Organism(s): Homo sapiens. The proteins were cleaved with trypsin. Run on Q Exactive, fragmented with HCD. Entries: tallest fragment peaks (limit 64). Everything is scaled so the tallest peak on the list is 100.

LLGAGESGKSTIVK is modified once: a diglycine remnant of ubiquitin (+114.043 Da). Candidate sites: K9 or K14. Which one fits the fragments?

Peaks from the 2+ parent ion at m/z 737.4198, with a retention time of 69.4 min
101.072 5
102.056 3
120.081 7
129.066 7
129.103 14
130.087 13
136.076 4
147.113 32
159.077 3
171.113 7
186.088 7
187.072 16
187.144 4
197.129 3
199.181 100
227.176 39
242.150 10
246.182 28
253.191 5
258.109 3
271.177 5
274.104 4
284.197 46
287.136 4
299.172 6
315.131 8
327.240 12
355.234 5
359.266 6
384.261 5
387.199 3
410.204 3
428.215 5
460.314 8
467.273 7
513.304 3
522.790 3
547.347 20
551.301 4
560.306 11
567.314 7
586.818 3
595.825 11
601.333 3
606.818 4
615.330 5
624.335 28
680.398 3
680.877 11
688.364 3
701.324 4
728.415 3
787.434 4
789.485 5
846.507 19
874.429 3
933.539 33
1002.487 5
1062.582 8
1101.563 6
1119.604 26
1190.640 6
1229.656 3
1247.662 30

Site: K9. Peptide: LLGAGESGK[GG]STIVK. With the modification on K9 there is a fit to y1 at 147.113, y2 at 246.182 and y5 at 547.347; with it on K14 there is not.

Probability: 0.99
What each peak is:
| m/z | ion |
|---|---|
| 101.072 | internal GA-CO |
| 102.056 | imm. E |
| 129.066 | internal GA |
| 129.103 | y1-H2O |
| 130.087 | y1-NH3 |
| 147.113 | y1 |
| 159.077 | internal GE-CO |
| 171.113 | internal LG |
| 186.088 | internal GAG |
| 187.072 | internal GE |
| 199.181 | a2 |
| 227.176 | b2 |
| 242.150 | internal LGA |
| 246.182 | y2 |
| 258.109 | internal AGE |
| 274.104 | internal GES |
| 284.197 | b3 |
| 299.172 | internal LGAG |
| 315.131 | internal GAGE |
| 327.240 | a4 |
| 355.234 | b4 |
| 359.266 | y3 |
| 387.199 | internal SGK[GG] |
| 460.314 | y4 |
| 467.273 | y8++ |
| 522.790 | y9-H2O++ |
| 547.347 | y5 |
| 551.301 | y10-H2O++ |
| 560.306 | y10++ |
| 586.818 | y11-H2O++ |
| 595.825 | y11++ |
| 615.330 | y12-H2O++ |
| 624.335 | y12++ |
| 680.877 | y13++ |
| 728.415 | precursor-H2O++ |
| 789.485 | y6 |
| 846.507 | y7 |
| 933.539 | y8 |
| 1062.582 | y9 |
| 1119.604 | y10 |
| 1190.640 | y11 |
| 1229.656 | y12-H2O |
| 1247.662 | y12 |